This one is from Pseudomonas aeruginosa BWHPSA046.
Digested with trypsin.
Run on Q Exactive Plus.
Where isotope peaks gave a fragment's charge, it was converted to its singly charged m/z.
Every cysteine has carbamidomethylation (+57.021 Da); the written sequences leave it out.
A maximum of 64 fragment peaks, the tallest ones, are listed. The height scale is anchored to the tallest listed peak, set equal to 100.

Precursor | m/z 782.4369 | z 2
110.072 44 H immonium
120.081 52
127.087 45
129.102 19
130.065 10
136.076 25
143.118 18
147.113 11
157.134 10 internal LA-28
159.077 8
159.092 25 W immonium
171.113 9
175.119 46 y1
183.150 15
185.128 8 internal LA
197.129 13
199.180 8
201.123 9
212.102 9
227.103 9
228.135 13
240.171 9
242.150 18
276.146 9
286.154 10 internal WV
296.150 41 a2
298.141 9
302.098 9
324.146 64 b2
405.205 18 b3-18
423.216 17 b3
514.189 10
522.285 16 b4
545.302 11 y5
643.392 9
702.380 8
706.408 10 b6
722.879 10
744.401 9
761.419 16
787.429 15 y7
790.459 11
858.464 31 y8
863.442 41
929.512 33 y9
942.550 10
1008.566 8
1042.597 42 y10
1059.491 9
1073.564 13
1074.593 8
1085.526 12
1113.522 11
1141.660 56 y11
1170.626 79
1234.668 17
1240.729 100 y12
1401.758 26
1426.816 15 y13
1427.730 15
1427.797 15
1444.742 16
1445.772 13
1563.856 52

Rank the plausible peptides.
1) HWVVLAALEALADR - 99%

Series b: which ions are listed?
b2, b3, b4 and b6.

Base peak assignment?
That peak, m/z 1240.729, is y12: the last 12 residues (VVLAALEALADR), charge 1+.